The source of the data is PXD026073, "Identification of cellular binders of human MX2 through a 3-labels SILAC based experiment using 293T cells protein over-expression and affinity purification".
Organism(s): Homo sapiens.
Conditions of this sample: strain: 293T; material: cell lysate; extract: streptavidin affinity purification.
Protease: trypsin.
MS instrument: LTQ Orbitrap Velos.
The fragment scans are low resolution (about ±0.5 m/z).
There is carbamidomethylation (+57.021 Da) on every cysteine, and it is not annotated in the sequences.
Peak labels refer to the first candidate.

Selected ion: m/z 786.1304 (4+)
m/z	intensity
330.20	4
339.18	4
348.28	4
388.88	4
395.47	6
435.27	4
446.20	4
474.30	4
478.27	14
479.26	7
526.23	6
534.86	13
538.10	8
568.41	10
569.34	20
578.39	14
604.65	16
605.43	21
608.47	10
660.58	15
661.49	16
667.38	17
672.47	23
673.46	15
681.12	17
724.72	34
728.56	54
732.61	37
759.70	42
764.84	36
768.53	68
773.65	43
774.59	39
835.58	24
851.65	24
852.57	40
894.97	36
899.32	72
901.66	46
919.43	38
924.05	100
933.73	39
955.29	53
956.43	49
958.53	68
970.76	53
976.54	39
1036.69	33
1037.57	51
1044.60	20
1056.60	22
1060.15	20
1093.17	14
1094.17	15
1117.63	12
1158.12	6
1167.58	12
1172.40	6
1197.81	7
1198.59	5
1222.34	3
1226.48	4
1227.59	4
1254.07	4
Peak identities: b6^2 at 348.28; b8^2 at 478.27; b9^2 at 534.86; b10^2 at 578.39; b5 at 608.47; a6 at 667.38; y13-H2O^2 at 835.58; b8 or b24^3 at 955.29; y15^2 at 958.53; y17^2 at 1037.57; y18^2 at 1094.17; b19^2 at 1117.63; y19^2 at 1167.58; b20^2 at 1197.81; b11 at 1226.48; b21^2 at 1254.07
Putative peptide: HNQVESIFLSAIDM[Oxidation]YGHQFCIENLQK[Label:2H(4)]
Est. probability: 98%
Calculated monoisotopic mass: 3140.4997 Da
Measured neutral mass: 3140.492 Da